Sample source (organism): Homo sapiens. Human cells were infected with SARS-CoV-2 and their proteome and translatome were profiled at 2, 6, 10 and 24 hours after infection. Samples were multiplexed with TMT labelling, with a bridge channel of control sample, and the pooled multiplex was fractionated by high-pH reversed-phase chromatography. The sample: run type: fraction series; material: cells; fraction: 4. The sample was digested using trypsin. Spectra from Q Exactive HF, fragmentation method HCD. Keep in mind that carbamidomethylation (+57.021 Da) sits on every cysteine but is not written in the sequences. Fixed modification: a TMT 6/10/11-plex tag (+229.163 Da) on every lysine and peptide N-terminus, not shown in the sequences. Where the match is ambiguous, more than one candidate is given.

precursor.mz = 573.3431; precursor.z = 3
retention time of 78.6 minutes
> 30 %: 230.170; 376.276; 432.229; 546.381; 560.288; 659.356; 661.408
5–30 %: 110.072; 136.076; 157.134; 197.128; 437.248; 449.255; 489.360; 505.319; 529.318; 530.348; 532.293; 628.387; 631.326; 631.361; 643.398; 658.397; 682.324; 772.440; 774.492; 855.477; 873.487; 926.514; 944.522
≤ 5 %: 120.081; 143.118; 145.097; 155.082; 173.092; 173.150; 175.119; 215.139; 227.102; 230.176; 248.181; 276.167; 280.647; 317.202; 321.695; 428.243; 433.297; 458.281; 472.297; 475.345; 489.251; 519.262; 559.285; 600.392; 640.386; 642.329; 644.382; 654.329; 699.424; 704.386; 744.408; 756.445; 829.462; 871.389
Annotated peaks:
- internal TA-CO, 145.10
- internal TA-H2O, 155.08
- internal TA, 173.09
- internal IT-H2O, 197.13
- internal IT, 215.14
- whole tag, 230.17
- b(1), 317.20
- y(1), 376.28
- b(2), 432.23
- y(2), 489.36
- a(3), 532.29
- y(3), 546.38
- b(3), 560.29
- a(4), 631.36
- b(4)-NH3, 642.33
- y(4)-H2O, 643.40
- y(4)-NH3, 644.38
- b(4), 659.36
- y(4), 661.41
- b(5), 772.44
- y(5), 774.49
- b(6)-H2O, 855.48
- b(6), 873.49
- b(7)-H2O, 926.51
- b(7), 944.52
Rank 1: SDQVITAIN(deam)GIK (99%)
Elemental formula: C70[13C]8H134N16[15N]2O24; Precursor mass error: +2.7 ppm; Explained intensity: 76%; Taxon: Homo sapiens